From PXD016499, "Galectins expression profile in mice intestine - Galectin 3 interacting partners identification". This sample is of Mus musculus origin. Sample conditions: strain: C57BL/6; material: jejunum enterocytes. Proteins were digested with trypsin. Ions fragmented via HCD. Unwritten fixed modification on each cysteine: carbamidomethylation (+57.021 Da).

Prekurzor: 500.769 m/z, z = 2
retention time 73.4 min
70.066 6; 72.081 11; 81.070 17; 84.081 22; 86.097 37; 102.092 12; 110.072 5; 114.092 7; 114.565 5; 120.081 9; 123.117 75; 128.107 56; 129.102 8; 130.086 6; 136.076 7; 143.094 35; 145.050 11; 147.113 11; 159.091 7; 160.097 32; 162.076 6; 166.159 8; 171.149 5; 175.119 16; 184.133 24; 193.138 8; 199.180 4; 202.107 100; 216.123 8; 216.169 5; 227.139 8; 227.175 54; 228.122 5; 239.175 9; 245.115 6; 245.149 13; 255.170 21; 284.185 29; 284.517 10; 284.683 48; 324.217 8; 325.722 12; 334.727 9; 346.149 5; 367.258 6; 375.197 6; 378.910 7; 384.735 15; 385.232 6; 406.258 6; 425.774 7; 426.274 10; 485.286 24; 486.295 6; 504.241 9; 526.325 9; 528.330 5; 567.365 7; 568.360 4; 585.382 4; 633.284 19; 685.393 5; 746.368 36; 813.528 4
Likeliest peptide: (ac)-LVIEEAER [60%] or anything else [40%]
Matched peaks:
V immonium: 72.081
L/I immonium: 86.097
a1: 128.107
y1: 175.119
a2: 227.175
b2: 255.170
y3: 375.197
y4: 504.241
y5: 633.284
y6: 746.368